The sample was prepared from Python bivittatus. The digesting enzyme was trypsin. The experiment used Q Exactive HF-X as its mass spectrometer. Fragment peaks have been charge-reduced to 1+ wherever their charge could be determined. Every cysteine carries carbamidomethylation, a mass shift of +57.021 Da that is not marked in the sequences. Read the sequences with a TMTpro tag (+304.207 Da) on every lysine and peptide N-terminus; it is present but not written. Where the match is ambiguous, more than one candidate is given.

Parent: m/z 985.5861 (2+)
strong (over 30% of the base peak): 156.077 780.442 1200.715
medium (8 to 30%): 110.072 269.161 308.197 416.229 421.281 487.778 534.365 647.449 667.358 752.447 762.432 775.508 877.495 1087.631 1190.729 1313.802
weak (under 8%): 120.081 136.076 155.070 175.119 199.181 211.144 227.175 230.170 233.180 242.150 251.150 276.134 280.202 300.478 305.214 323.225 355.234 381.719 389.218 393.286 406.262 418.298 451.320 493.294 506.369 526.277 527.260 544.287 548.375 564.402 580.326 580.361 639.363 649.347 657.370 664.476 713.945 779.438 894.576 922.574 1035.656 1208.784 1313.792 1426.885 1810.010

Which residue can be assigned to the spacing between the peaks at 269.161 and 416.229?
Observed difference: 147.068. Matching residue: phenylalanine (F). Residue mass: 147.068.

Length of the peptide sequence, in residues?
It contains 15 residues.

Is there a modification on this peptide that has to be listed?
No reportable modification.

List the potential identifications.
TSSSIPPIILLQFLH
ID confidence: 99%
Lower-ranked matches: none found

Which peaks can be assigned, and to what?
156.077 (y(1) +H), 269.161 (y(2) +L), 416.229 (y(3) +F), 544.287 (y(4) +Q), 657.370 (y(5) +L), 1190.729 (y(10)), 406.262 (b(1) +T), 493.294 (b(2) +S), 580.326 (b(3) +S), 667.358 (b(4) +S), 780.442 (b(5) +I), 877.495 (b(6) +P), 1087.631 (b(8) +PI), 1200.715 (b(9) +I), 1313.802 (b(10) +L), 1426.885 (b(11) +L), 251.150 (y(2)-H2O), 526.277 (y(4)-H2O), 527.260 (y(4)-NH3), 649.347 (b(4)-H2O), 762.432 (b(5)-H2O), 639.363 (a(4)), 752.447 (a(5)), 199.181 (II-CO internal), 211.144 (IP internal), 227.175 (II internal), 242.150 (LQ internal), 276.134 (QF internal), 308.197 (IPP internal), 355.234 (LLQ internal), 389.218 (LQF internal), 421.281 (IPPI internal), 534.365 (PPIIL internal), 647.449 (PPIILL internal), 110.072 (H immonium), 120.081 (F immonium), 305.214 (cleaved tag)

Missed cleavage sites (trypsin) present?
Missed sites: 0.

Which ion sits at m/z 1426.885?
The ion b(11) gives the peak at m/z 1426.885; it corresponds to the first 11 residues (TSSSIPPIILL), charge 1+.

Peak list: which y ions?
y1, y2, y3, y4, y5 and y10.